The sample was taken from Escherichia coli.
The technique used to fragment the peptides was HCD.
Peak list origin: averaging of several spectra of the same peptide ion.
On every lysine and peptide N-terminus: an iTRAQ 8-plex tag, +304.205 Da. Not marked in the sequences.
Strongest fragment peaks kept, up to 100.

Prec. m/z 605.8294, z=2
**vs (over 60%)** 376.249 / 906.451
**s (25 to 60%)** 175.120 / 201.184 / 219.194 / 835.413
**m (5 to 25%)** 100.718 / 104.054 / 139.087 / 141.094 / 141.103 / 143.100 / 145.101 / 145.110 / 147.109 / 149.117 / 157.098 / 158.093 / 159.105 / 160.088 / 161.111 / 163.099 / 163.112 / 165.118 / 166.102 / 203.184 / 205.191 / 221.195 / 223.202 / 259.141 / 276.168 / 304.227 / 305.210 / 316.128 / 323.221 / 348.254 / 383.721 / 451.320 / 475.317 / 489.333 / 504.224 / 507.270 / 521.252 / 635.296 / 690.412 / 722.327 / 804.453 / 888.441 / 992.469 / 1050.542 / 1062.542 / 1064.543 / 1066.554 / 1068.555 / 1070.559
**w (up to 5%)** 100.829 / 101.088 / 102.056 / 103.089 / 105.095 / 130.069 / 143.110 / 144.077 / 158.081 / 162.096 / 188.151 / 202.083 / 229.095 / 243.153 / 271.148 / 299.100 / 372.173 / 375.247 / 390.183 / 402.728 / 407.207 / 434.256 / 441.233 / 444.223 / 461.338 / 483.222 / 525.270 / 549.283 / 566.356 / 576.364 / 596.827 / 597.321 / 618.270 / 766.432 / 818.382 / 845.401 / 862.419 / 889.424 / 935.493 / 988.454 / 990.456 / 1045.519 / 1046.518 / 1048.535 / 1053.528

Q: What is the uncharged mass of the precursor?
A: Neutral mass: 1209.644 Da; formula: (m/z − 1.00728) × 2.

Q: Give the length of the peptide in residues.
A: It contains 8 residues.

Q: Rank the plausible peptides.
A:
* ALSNNMTR	99%

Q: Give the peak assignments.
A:
104.054,Imm-M
158.093,y1-17
175.120,y1
259.141,y2-17
276.168,y2
305.210,whole tag
316.128,internal-SNN
348.254,a1
376.249,b1
390.183,y3-17
407.207,y3
461.338,a2
489.333,b2
504.224,y4-17
521.252,y4
576.364,b3
596.827,p-18^2+
597.321,p-17^2+
618.270,y5-17
635.296,y5
690.412,b4
722.327,y6
804.453,b5
818.382,y7-17
835.413,y7
935.493,b6

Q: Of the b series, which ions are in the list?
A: b1, b2, b3, b4, b5 and b6.

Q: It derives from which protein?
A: Probable transcriptional regulatory protein YebC (yebC, P0A8A0), residues 56 to 63.

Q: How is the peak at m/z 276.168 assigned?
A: Identity of m/z 276.168: y2 - the last 2 residues (TR), charge 1+.